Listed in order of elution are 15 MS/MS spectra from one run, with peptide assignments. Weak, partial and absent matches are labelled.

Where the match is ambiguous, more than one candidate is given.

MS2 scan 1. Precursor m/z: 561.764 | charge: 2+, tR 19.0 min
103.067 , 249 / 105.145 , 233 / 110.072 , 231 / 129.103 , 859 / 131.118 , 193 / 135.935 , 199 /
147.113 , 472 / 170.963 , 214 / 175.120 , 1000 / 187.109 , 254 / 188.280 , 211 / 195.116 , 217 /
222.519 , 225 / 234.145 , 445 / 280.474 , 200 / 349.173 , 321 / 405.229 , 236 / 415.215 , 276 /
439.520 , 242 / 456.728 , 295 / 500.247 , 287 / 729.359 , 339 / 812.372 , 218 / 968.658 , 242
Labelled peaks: nothing assigned
Rank 1: unknown

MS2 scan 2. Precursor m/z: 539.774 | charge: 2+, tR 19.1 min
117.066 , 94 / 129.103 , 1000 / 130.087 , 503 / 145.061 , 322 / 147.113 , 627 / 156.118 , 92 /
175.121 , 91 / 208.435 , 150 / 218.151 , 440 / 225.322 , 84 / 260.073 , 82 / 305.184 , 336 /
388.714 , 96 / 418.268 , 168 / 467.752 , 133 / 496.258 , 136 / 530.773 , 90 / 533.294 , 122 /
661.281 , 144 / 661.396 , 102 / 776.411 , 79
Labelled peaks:
| m/z | ion |
|---|---|
| 147.113 | y1 +K |
| 218.151 | y2 +A |
| 305.184 | y3 +S |
| 418.268 | y4 +I |
| 533.294 | y5 +D |
| 661.396 | y6 +K |
| 776.411 | y7 +D |
| 388.714 | y7++ |
| 467.752 | y9++ +GT |
| 496.258 | y10++ +G |
| 145.061 | b2 +SG |
| 661.281 | b7 |
| 129.103 | y1-H2O |
| 130.087 | y1-NH3 |
| 117.066 | a2 |
| 530.773 | precursor-H2O++ |
Rank 1: SGGTDKDISAK (confidence 0.99)

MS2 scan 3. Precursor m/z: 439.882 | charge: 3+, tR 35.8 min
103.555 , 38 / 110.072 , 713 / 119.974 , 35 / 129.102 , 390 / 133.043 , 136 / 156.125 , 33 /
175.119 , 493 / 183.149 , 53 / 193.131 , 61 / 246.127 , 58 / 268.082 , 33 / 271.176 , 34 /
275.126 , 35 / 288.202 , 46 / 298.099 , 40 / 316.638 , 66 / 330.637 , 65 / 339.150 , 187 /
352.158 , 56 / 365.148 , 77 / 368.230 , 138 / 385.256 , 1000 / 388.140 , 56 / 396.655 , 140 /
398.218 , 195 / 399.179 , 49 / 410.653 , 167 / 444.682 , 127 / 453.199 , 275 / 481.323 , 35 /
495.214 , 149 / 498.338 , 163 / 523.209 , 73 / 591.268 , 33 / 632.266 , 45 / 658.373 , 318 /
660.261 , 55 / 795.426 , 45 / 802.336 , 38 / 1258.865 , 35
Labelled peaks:
| m/z | ion |
|---|---|
| 175.119 | y1 +R |
| 288.202 | y2 +L |
| 658.373 | y5 +PLC[Carbamidomethyl] |
| 660.261 | b7 |
| 271.176 | y2-NH3 |
| 133.043 | Imm-C(cam) |
Rank 1: SAM[Oxidation]PADAPLC[Carbamidomethyl]LR (confidence 0.50)

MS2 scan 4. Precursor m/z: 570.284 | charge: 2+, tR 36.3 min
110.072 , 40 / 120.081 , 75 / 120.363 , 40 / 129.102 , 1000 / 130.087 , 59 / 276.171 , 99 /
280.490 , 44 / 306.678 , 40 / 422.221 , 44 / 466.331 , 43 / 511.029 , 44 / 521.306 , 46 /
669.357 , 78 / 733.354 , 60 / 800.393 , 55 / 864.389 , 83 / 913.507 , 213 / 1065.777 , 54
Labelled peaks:
| m/z | ion |
|---|---|
| 733.354 | y6 |
| 864.389 | y7 +M |
| 276.171 | b2 +FK |
| 129.102 | y1-H2O |
| 130.087 | y1-NH3 |
| 669.357 | y6-CH4SO |
| 800.393 | y7-CH4SO |
| 120.081 | Imm-F |
Rank 1: FKMPDM[Oxidation]NIK (confidence 0.85)

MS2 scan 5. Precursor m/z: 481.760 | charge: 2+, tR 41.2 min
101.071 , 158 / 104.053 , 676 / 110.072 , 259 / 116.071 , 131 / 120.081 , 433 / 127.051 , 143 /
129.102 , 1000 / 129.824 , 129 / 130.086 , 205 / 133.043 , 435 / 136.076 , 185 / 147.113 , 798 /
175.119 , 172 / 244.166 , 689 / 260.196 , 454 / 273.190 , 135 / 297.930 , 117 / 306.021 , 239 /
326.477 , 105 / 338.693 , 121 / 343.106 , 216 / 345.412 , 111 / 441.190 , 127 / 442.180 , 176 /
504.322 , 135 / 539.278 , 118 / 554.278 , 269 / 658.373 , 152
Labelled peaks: nothing assigned
Rank 1: unknown

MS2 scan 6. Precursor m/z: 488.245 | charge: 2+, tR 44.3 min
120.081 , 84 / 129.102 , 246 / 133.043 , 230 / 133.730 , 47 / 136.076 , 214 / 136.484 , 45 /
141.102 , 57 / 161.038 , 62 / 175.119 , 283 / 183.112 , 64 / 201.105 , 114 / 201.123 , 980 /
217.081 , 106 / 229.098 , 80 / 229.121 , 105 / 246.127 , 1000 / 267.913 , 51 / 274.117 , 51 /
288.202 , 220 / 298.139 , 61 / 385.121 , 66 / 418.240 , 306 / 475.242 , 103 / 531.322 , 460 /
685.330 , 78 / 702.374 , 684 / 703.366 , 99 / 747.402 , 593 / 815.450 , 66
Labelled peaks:
| m/z | ion |
|---|---|
| 175.119 | y1 +R |
| 475.242 | y3 +NW |
| 702.374 | y5 +NI |
| 815.450 | y6 +I |
| 274.117 | b2 +C[Carbamidomethyl]I |
| 685.330 | y5-NH3 |
| 133.043 | a1 |
| 246.127 | a2 |
Rank 1: C[Carbamidomethyl]ININWR (confidence 0.70)

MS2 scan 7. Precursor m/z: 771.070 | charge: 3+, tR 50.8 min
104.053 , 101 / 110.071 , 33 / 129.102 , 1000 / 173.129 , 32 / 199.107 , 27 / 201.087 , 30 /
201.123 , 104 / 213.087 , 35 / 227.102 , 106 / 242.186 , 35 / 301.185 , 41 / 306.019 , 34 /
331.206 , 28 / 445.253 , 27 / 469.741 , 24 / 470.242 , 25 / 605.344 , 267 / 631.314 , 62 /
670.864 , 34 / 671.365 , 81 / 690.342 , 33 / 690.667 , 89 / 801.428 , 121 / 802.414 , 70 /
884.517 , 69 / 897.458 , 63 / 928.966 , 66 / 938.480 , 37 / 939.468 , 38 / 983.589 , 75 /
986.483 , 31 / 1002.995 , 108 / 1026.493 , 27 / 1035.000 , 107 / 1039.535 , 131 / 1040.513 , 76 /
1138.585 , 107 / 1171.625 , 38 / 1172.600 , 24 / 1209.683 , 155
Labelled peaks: nothing assigned
Rank 1: unknown
Several fragments fit a peptide of similar m/z: IKPDGSSLM[Oxidation]NIVTHGIGENGVR, 3+, precursor 770.74. Ions: b2 242.186, y3 331.206, y4 445.253, y6 631.314, y9 938.480, y10 1039.535, b11 1172.600

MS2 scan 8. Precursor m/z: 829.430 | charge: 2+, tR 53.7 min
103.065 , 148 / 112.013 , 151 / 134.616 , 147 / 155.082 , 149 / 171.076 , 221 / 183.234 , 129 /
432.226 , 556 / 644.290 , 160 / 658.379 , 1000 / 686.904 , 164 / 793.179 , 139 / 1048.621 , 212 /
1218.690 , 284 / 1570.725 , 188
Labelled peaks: nothing assigned
Rank 1: no confident match

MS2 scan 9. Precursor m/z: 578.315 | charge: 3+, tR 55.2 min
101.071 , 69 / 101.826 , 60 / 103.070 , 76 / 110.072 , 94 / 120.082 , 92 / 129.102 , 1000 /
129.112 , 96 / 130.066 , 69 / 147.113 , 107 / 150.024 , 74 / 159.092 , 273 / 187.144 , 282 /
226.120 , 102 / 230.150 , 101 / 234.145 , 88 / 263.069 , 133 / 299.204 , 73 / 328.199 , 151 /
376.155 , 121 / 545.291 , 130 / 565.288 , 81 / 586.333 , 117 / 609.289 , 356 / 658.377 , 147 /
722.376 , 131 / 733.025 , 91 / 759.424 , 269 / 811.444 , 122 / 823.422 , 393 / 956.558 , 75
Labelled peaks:
| m/z | ion |
|---|---|
| 147.113 | y1 +K |
| 234.145 | y2 +S |
| 609.289 | y5 +DM[Oxidation]I |
| 722.376 | y6 +L |
| 823.422 | y7 +T |
| 230.150 | b2 +TK |
| 586.333 | b5 +LGW |
| 811.444 | b8 +PAG |
| 129.102 | y1-H2O |
| 545.291 | y5-CH4SO |
| 658.377 | y6-CH4SO |
| 759.424 | y7-CH4SO |
| 226.120 | internal PAG |
| 376.155 | internal LDM[Oxidation] |
| 159.092 | Imm-W |
Rank 1: TKLGWPAGVTLDM[Oxidation]ISK (confidence 0.99)

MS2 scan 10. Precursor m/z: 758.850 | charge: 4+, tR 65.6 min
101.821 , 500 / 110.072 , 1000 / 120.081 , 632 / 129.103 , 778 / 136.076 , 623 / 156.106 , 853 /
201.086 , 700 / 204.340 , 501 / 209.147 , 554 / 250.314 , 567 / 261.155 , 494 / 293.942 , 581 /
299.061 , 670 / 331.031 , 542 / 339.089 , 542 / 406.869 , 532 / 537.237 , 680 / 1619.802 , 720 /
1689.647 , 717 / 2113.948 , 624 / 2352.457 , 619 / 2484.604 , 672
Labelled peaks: nothing assigned
Rank 1: unassigned

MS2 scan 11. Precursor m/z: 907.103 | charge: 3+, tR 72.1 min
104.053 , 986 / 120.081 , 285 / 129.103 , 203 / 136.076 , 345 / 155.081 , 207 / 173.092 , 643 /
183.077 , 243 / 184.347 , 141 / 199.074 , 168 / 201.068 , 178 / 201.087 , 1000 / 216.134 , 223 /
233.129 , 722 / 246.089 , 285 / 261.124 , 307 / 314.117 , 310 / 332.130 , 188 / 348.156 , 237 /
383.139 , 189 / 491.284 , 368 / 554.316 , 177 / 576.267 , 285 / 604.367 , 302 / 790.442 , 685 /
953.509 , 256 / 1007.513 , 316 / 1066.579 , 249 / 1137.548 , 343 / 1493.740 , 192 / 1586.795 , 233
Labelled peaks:
| m/z | ion |
|---|---|
| 491.284 | y4 |
| 604.367 | y5 +I |
| 790.442 | y6 +W |
| 953.509 | y7 +Y |
| 1066.579 | y8 +L |
| 1007.513 | y16++ |
| 201.087 | b2 +EA |
| 332.130 | b3 +M |
| 129.103 | y1-H2O |
| 183.077 | b2-H2O |
| 314.117 | b3-H2O |
| 173.092 | a2 |
| 216.134 | internal SK |
| 233.129 | internal PY-CO |
| 246.089 | internal MN |
| 261.124 | internal PY |
| 348.156 | internal PYS |
| 576.267 | internal PYSLD |
| 104.053 | Imm-M |
| 120.081 | Imm-F |
| 136.076 | Imm-Y |
Rank 1: EAMNPYSLDIFEDQLYWISKEK (confidence 0.90)

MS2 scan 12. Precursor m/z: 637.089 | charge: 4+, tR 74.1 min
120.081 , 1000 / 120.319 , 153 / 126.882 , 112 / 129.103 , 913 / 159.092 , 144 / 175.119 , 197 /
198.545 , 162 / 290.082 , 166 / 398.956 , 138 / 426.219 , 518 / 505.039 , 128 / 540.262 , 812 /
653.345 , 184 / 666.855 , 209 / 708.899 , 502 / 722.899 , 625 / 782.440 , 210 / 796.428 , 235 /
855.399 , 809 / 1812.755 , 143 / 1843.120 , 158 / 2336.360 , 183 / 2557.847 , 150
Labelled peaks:
| m/z | ion |
|---|---|
| 175.119 | y1 +R |
| 426.219 | y4 +GGH |
| 540.262 | y5 +N |
| 653.345 | y6 +L |
| 855.399 | y8 +SD |
| 722.899 | b12++ |
| 796.428 | b13++ +F |
| 120.081 | Imm-F |
| 159.092 | Imm-W |
Rank 1: KLYWLDARLDGLFVSDLNGGHR (confidence 0.90)

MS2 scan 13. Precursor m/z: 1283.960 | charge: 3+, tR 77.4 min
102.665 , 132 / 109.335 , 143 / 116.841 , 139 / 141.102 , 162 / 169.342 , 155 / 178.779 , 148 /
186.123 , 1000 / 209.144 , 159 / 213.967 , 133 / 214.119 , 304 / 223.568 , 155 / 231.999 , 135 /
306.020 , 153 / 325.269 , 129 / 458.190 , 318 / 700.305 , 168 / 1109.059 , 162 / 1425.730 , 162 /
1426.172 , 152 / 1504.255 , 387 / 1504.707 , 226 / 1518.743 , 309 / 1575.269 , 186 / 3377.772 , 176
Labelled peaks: nothing assigned
Rank 1: unidentified

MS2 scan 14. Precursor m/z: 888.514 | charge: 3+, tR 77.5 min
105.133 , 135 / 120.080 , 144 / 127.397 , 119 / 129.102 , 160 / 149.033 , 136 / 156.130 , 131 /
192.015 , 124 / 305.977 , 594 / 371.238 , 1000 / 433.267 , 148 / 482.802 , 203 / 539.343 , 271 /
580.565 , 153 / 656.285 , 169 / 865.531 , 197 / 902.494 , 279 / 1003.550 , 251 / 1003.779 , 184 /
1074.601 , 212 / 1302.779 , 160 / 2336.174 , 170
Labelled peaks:
| m/z | ion |
|---|---|
| 371.238 | y3 +PVR |
| 902.494 | y8 |
| 1003.550 | y9 +T |
| 1074.601 | y10 +A |
| 865.531 | b9 |
| 433.267 | b9++ |
| 482.802 | b10++ +V |
| 539.343 | b11++ +L |
| 1302.779 | b13-NH3 |
| 129.102 | a2 |
| 120.080 | Imm-F |
Rank 1: GVLRPGTALVLLEAQAATGFVIDPVR (confidence 0.90)

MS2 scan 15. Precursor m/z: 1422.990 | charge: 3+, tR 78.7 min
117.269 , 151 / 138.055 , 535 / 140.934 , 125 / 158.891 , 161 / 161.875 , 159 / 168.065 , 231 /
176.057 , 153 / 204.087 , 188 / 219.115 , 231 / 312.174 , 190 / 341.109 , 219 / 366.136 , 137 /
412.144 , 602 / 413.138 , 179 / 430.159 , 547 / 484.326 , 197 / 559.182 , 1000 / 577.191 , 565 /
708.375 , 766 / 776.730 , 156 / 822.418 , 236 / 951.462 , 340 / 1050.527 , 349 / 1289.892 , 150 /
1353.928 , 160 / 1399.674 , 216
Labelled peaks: nothing assigned
Rank 1: none found

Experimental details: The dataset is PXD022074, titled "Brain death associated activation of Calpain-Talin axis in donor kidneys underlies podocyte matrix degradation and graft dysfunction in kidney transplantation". Species of origin: Homo sapiens. Sample details: run type: fraction series; material: kidney cortex biopsy, pooled; fraction: gel slice 01. Digestion: trypsin. Acquisition was done on Q Exactive HF.